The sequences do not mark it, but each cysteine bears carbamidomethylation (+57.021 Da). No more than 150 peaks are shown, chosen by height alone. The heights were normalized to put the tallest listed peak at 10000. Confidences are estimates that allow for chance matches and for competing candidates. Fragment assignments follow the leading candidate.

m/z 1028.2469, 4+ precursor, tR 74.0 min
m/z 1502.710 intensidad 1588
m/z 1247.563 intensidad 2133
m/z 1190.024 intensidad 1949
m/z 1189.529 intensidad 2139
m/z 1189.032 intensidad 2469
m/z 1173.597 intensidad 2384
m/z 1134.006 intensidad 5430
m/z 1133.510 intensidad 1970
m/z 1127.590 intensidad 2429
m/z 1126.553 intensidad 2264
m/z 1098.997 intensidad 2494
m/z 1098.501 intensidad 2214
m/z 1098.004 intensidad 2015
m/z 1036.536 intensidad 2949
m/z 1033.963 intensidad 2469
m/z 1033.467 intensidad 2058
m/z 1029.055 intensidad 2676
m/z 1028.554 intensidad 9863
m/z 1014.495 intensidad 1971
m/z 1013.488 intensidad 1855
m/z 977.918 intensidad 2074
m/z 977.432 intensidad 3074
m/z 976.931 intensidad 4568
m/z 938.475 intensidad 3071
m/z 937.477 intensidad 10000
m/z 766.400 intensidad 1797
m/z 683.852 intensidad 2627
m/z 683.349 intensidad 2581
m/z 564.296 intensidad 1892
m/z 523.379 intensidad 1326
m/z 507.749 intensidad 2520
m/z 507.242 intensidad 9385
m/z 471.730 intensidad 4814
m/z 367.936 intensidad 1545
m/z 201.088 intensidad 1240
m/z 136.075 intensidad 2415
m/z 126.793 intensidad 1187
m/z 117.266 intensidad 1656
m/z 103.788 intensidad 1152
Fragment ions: y6 766.400, y8 +GN 937.477, y9 +V 1036.536, y10 +H 1173.597, y13 +AEE 1502.710, y17++ 976.931, y18++ +L 1033.467, y19++ +E 1098.004, y20++ +A 1133.510, b8++ 471.730, b9 +A 1013.488, b9++ 507.242, b10 +L 1126.553, y21-NH3++ 1189.032, b13-H2O++ 683.349, b19-NH3++ 1014.495, internal AE 201.088, imm(Y) 136.075, b13-H2O++ isotope 683.852, y8 isotope 938.475, y17++ isotope 977.432, y18++ isotope 1033.963, y19++ isotope 1098.501, y19++ 2nd isotope 1098.997, y21-NH3++ isotope 1189.529, y21-NH3++ 2nd isotope 1190.024
Proposed peptide: LPCSFVTHALLGSYAVQAELGDYDAEEHVGNYVSELR (0.90)
PTMs: only the fixed ones; Elemental formula: C182H273N47O60S; Cleavages seen: 12 of 36; Protein: Band 4.1-like protein 1 (EPB41L1, Q9H4G0); Protein positions: 205-241; Taxon: Homo sapiens; Residues whose order the peaks leave open: L1-H8, L11-Q17, G21-D24, A25-E27, G30-N31, Y32-R37

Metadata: In terms of species, the sample is from Homo sapiens. Sample conditions: run type: fraction series; material: kidney cortex biopsy, pooled; fraction: gel slice 08. The protease used was trypsin. Acquisition was done on Q Exactive HF.